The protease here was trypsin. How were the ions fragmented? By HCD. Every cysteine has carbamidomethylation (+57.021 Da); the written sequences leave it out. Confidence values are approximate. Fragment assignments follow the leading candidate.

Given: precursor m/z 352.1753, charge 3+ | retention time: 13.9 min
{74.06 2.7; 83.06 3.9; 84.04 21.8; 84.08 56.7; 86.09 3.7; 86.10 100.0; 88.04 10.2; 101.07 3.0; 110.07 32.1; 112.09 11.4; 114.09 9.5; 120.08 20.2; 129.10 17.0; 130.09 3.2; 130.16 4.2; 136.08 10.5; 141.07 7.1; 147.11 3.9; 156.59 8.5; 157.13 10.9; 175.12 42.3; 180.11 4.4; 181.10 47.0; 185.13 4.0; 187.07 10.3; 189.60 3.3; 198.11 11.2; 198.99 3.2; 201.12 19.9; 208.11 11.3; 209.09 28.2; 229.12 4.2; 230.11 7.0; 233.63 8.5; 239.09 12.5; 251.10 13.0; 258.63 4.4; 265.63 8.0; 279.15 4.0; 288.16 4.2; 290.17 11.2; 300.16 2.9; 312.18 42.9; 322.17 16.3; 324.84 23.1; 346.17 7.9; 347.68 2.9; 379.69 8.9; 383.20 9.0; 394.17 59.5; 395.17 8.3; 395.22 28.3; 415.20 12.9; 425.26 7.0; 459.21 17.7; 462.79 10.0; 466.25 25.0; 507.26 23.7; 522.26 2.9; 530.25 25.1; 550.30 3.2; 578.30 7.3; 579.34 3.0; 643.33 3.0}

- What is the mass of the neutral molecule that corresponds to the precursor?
  The neutral mass is 1053.504 Da, from (m/z − 1.00728) × 3.

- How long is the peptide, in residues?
  Residue count: 9.

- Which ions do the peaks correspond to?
  - 175.12: y1 +R
- 312.18: y2 +H
- 156.59: y2^2
- 459.21: y3 +M[Oxidation]
- 230.11: y3^2
- 530.25: y4 +A
- 265.63: y4^2
- 643.33: y5 +L
- 322.17: y5^2
- 379.69: y6^2 +D
- 415.20: y7^2 +A
- 395.22: y3-64
- 198.11: y3-64^2
- 466.25: y4-64
- 233.63: y4-64^2
- 579.34: y5-64
- 290.17: y5-64^2
- 347.68: y6-64^2
- 383.20: y7-64^2
- 208.11: b2-18
- 209.09: b2-17
- 279.15: b3-18
- 394.17: b4-18
- 507.26: b5-18
- 578.30: b6-18
- 101.07: a1
- 346.17: prec-18^3
- 157.13: int. LA-28
- 185.13: int. LA
- 187.07: int. AD
- 201.12: int. DL-28
- 229.12: int. DL
- 300.16: int. ADL
- 84.04: imm. Q-17
- 86.10: imm. L/I
- 88.04: imm. D
- 110.07: imm. H
- 112.09: imm. R-17

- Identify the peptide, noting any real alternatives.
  {"QPADLAM[Oxidation]HR": "99%"}